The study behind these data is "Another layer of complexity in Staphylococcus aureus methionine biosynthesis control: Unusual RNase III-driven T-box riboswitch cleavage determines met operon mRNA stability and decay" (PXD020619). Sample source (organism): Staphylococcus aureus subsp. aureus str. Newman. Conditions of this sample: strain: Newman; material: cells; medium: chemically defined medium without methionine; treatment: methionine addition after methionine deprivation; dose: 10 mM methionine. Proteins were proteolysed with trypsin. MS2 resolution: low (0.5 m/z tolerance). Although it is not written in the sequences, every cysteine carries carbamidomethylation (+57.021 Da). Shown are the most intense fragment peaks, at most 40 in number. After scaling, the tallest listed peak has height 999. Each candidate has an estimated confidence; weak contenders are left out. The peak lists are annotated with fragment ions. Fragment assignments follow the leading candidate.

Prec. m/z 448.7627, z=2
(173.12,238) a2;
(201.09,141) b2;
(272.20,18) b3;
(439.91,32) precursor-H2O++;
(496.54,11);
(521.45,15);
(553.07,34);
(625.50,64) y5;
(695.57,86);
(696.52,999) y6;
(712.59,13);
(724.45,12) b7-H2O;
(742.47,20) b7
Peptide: SIAEDIIK(+8.01)
Match confidence: confident
Backbone bonds with an ion: 3 of 7 | Species: Staphylococcus aureus | Observed mass: 895.511 Da